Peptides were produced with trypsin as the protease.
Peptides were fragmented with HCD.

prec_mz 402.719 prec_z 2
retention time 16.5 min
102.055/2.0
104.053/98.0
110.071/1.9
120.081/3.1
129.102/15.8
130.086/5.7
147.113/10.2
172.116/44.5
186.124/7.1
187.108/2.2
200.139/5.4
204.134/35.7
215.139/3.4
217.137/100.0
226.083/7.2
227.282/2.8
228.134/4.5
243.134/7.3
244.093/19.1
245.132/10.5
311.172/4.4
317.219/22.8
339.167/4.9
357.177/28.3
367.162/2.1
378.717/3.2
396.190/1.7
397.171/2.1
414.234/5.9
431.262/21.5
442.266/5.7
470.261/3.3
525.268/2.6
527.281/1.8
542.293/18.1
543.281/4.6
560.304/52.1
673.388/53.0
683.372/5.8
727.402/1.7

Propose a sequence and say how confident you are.
MLENLGK 0.99

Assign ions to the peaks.
- a2, 217.137
- imm(M), 104.053
- y6, 673.388
- y5, 560.304
- y2, 204.134
- internal LEN, 357.177
- y3, 317.219
- y4, 431.262
- internal EN, 244.093
- y5-H2O, 542.293
- y1-H2O, 129.102
- b2, 245.132
- y1, 147.113
- internal LE, 243.134
- internal EN-H2O, 226.083
- y2-H2O, 186.124
- y4-NH3, 414.234
- y1-NH3, 130.086
- internal NL-CO, 200.139
- internal LEN-H2O, 339.167
- y5-NH3, 543.281
- internal NL, 228.134
- internal LE-CO, 215.139
- internal LENL, 470.261
- y2-NH3, 187.108
- imm(E), 102.055

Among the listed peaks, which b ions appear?
b2.

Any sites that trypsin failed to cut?
No, none.

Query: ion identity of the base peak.
The annotation at m/z 217.137 is a2, which stands for the first 2 residues (ML), charge 1+, minus CO.